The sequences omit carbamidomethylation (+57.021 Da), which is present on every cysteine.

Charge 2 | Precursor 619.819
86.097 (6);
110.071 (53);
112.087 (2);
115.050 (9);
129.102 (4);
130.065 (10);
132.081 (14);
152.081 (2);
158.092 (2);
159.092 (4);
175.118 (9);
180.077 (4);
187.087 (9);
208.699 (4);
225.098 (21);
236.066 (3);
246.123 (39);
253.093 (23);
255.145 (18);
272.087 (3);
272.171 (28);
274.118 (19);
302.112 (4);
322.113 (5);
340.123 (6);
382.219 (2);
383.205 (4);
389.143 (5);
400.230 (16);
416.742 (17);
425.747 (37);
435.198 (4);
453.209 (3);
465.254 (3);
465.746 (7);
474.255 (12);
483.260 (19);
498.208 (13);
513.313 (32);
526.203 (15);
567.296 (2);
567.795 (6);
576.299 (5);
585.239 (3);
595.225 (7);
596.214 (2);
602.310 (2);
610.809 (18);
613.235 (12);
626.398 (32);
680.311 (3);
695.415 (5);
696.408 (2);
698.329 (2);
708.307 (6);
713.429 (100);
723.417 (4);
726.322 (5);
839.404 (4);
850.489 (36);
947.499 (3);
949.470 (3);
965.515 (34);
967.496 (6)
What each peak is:
175.118	y(1)
272.171	y(2)
400.230	y(3)
513.313	y(4)
626.398	y(5)
713.429	y(6)
850.489	y(7)
425.747	y(7)(2+)
965.515	y(8)
483.260	y(8)(2+)
576.299	y(9)(2+)
274.118	b(2)
389.143	b(3)
526.203	b(4)
613.235	b(5)
726.322	b(6)
839.404	b(7)
158.092	y(1)-NH3
255.145	y(2)-NH3
382.219	y(3)-H2O
383.205	y(3)-NH3
695.415	y(6)-H2O
696.408	y(6)-NH3
416.742	y(7)-H2O(2+)
947.499	y(8)-H2O
474.255	y(8)-H2O(2+)
567.296	y(9)-H2O(2+)
595.225	b(5)-H2O
708.307	b(6)-H2O
246.123	a(2)
498.208	a(4)
585.239	a(5)
698.329	a(6)
610.809	prec-H2O(2+)
225.098	int(HS)
253.093	int(DH)
302.112	int(WD)
322.113	int(DHS-H2O)
340.123	int(DHS)
453.209	int(DHSI)
86.097	immonium L/I
110.071	immonium H
112.087	immonium R-NH3
159.092	immonium W
Matches: {"SWDHSIIQPR": "more likely than not", "SWDHSILQPR": "less likely"}
Mass alone cannot separate the I and L versions.
Observed mass: 1237.623 Da

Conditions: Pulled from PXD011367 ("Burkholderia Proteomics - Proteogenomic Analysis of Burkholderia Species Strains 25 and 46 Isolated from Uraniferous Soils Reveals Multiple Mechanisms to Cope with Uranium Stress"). Material from Burkholderia sp. H5.7(2011) was analysed. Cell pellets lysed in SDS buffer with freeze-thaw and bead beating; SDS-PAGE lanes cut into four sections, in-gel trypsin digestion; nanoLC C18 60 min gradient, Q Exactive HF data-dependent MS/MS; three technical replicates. Recorded for this sample: strain: SRS-46; genome: SAMN08567954; material: cells; treatment: uranyl nitrate; dose: 1000 µM uranium; time: 1 day; medium: 4 M medium with 0.04% yeast extract. enzyme=trypsin.